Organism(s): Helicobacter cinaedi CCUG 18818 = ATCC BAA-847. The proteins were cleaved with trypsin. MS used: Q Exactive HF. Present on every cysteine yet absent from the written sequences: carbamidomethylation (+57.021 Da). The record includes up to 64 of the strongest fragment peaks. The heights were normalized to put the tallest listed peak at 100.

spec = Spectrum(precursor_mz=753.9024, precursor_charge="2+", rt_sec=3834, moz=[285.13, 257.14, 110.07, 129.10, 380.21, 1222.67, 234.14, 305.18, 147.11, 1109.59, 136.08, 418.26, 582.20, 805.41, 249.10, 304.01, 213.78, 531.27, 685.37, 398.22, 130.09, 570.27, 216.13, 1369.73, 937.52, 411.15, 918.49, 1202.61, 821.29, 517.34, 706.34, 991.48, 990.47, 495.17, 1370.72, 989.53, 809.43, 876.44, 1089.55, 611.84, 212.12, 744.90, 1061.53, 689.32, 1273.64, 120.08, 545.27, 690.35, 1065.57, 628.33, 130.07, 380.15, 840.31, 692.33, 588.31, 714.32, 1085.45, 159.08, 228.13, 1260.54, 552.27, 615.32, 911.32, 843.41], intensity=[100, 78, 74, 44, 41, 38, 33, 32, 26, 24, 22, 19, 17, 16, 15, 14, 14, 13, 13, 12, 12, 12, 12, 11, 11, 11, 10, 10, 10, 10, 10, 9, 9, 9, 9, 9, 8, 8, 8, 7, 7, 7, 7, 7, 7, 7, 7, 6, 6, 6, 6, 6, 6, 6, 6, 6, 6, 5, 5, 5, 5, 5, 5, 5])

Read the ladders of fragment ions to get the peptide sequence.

The precursor at m/z 753.9024 with charge 2+ has a neutral mass of 1505.790 Da.

In the y series, reading runs from the C-terminus and begins at water plus a proton (19.018):
y1 147.11: +128.09 = K
y2 234.14: +87.03 = S
y3 305.18: +71.04 = A
y4 418.26: +113.08 = L/I
y5 517.34: +99.08 = V
y7 809.43: +292.09 = a gap consistent with E + Y
y8 937.52: +128.09 = K
y 1222.67: +285.15 = a gap consistent with E + R, or V + W
y 1369.73: +147.06 = F
Between the last y ion and the whole peptide (MH+): 137.07 = H

Reading from the N-terminal end, the b series starts at a proton (1.007):
b2 285.13: +284.12 = a gap consistent with F + H
b3 398.22: +113.09 = L/I
b5 570.27: +172.05 = a gap consistent with D + G
b 990.47: +420.20 = an unread stretch
b 1089.55: +99.08 = V

So far the sequence reads HFL{172.05}K{292.09}VLASK, with masses in place of the unread parts. L stands for leucine or isoleucine, which have the same mass.

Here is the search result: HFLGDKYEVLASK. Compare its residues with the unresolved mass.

172.05 = GD (calculated 172.048)
292.09 = YE (calculated 292.106)
Peptide mass: 1505.788 Da (calculated).

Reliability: almost certain
Fragment matches: 110.07 imm H, 120.08 imm F, 129.10 y1-H2O, 130.09 y1-NH3, 136.08 imm Y, 147.11 y1, 159.08 int. AS, 216.13 y2-H2O, 234.14 y2, 257.14 a2, 285.13 b2, 305.18 y3, 380.21 b3-H2O, 398.22 b3, 418.26 y4, 517.34 y5, 545.27 b9++, 570.27 b5, 611.84 y11++, 628.33 b11-H2O++, 685.37 y12++, 744.90 parent-H2O++, 809.43 y7, 843.41 b7-H2O, 937.52 y8, 990.47 b8, 991.48 b8 M+1, 1089.55 b9, 1109.59 y10, 1202.61 b10, 1222.67 y11, 1273.64 b11, 1369.73 y12